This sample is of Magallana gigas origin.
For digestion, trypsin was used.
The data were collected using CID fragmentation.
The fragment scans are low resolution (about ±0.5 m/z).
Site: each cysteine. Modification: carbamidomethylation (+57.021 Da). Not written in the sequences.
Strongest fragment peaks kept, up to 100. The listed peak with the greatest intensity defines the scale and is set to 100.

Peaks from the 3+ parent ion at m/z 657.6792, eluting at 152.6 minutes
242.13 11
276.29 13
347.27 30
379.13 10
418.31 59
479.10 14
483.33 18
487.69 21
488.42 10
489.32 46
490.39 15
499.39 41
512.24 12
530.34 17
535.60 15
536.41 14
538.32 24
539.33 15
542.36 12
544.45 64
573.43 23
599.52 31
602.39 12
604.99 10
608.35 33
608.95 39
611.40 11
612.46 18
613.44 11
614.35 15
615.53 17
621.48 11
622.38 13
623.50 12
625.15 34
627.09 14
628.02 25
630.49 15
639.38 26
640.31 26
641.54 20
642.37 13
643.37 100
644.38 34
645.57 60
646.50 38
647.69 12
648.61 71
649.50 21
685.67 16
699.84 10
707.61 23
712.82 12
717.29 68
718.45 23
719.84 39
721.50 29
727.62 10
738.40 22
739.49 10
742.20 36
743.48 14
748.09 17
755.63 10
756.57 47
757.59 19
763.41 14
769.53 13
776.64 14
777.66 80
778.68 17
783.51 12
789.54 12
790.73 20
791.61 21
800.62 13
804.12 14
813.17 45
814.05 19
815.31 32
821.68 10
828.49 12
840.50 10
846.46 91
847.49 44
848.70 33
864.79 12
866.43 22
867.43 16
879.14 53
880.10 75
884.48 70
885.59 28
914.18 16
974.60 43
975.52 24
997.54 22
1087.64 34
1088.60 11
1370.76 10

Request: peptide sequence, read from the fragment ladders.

Given a precursor m/z of 657.6792 and a charge of 3+, the neutral mass equals 1970.016 Da.

y ions: C-terminus first, starting mass water plus a proton (19.018):
y2 276.29: +257.27 = perhaps A + W, or C(+57.02) + P, or E + K/Q, or R + T (order unknown)
y3 347.27: +70.98 = A
y4 418.31: +71.04 = A
y5 489.32: +71.01 = A
y6 602.39: +113.07 = L/I
y7 717.29: +114.90 = D
y8 846.46: +129.17 = E
y9 974.60: +128.14 = K/Q
y10 1087.64: +113.04 = L/I
Remaining mass between the last y ion and MH+: 883.38 = a stretch of undetermined residues

b series | from N-terminus | start H+ (1.007):
b? 530.34: +529.33 = a stretch of undetermined residues
b? 643.37: +113.03 = L/I
b? 756.57: +113.20 = L/I
b? 884.48: +127.91 = K/Q
b? 997.54: +113.06 = L/I

So far the sequence reads <529.33>LL(K/Q)L(K/Q)EDLAAA<257.27>, with masses in place of the unread parts. Mass does not tell L from I, so L stands for either.

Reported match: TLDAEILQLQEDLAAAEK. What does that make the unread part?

TLDAE weighs 529.238, for the gap of 529.33.
EK weighs 257.138, for the gap of 257.27.
Calculated mass 1970.021 Da; observed 1970.016 Da.

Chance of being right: 0.99
Assignments: 276.29: y2, 347.27: y3, 418.31: y4, 489.32: y5, 602.39: y6, 717.29: y7, 846.46: y8, 974.60: y9, 487.69: y9^2+, 1087.64: y10, 544.45: y10^2+, 608.35: y11^2+, 721.50: y13^2+, 821.68: y15^2+, 879.14: y16^2+, 530.34: b5, 643.37: b6, 756.57: b7, 884.48: b8, 997.54: b9, 499.39: b9^2+, 628.02: b11^2+, 685.67: b12^2+, 742.20: b13^2+, 777.66: b14^2+, 813.17: b15^2+, 828.49: y8-H2O, 512.24: b5-H2O, 738.40: b7-H2O, 804.12: b15-H2O^2+, 490.39: y5 isotope, 644.38: b6 isotope, 718.45: y7 isotope, 739.49: b7-H2O isotope, 757.59: b7 isotope, 847.49: y8 isotope, 885.59: b8 isotope, 975.52: y9 isotope, 1088.60: y10 isotope